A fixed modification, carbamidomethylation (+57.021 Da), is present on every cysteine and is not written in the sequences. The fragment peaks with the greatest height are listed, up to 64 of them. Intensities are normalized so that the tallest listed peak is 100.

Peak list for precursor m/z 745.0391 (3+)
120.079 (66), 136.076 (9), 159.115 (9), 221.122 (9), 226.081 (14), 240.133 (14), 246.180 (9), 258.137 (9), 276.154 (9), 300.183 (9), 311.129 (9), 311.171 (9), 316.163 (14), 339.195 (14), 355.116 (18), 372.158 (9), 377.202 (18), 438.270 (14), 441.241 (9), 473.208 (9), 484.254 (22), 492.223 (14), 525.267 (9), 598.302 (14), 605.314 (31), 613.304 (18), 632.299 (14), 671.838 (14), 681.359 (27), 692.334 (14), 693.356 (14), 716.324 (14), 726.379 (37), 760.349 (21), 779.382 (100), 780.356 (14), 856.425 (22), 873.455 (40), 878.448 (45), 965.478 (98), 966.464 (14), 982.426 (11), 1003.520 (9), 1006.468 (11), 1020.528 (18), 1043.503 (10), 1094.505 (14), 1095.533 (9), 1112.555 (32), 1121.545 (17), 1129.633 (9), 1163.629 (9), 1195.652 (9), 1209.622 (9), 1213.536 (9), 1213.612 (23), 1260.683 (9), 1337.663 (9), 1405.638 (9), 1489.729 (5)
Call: AGLQNELFFTFSVSSLDTEK
Confidence: high, 99%
Close rivals: none
PTMs: none
Precursor mass error: +0.2 ppm
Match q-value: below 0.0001
Organism: Sus scrofa
Precursor neutral mass: 2232.095 Da
Order taken from the database: A1-N5, E19-K20
Ions assigned:
ion	m/z
imm F	120.079
y2	276.154
y3	377.202
b5	484.254
y4	492.223
y11-H2O²⁺	598.302
y5	605.314
b6	613.304
y12-H2O²⁺	671.838
y6	692.334
b7	726.379
y7	779.382
b8-NH3	856.425
b8	873.455
y8	878.448
y9	965.478
b9	1020.528
y10-NH3	1095.533
y10	1112.555
b10	1121.545
y11	1213.612
b12-H2O	1337.663
y13-H2O	1489.729

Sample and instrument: The sample was prepared from Sus scrofa domesticus. The study compares the proteome of fresh and frozen-thawed boar spermatozoa taken from the cauda epididymis and from the ejaculate of the same boars, which differ in how well they survive freezing. Four sperm sources (fresh and frozen-thawed, epididymal and ejaculated) were quantified by SWATH with three technical replicates each. Digested with trypsin. MS instrument: TripleTOF 5600.